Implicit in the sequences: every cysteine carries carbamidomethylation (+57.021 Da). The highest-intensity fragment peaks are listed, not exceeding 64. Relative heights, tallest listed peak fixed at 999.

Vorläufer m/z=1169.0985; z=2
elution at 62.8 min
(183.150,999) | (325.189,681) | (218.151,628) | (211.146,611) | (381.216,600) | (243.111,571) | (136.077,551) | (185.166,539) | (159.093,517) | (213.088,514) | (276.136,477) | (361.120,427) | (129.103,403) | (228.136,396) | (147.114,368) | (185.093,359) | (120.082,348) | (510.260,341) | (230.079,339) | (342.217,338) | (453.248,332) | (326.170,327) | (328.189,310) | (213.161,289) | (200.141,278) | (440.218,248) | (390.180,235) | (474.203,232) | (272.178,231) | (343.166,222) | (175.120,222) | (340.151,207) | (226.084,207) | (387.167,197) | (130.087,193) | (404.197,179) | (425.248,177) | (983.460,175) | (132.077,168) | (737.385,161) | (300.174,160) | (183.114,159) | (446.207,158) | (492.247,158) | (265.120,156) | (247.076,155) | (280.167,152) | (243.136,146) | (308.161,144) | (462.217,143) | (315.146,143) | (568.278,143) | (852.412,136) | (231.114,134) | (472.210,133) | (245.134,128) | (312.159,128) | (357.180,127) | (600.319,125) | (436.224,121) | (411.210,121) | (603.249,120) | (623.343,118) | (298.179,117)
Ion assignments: 147.11 y1; 218.15 y2; 381.22 y3; 510.26 y4; 623.34 y5; 737.39 y6; 852.41 y7; 983.46 y8; 213.16 b2; 328.19 b3; 129.10 y1-18; 130.09 y1-17; 200.14 y2-18; 492.25 y4-18; 185.17 a2; 312.16 int VDP; 325.19 int PLN; 326.17 int DPL; 343.17 int DNL; 357.18 int NLE; 361.12 int MDN; 390.18 int NQF; 404.20 int QFQ; 440.22 int DPLN; 453.25 int PLNQ; 462.22 int FQW; 472.21 int DNLE; 474.20 int IMDN; 600.32 int PLNQF; 120.08 immonium F; 136.08 immonium Y; 159.09 immonium W
Peptide: IVDPLNQFQWIMDNLEYAK
Posterior probability: 0.99
Mods: none; Calculated mass: 2336.1511 Da; Mass error: +13.4 ppm; Backbone bonds with an ion: 10 of 18; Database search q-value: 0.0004; Observed mass: 2336.182 Da

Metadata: The study covers Rattus norvegicus and Clonorchis sinensis. Proteins were proteolysed with trypsin. The peptides were measured on LTQ Orbitrap Elite.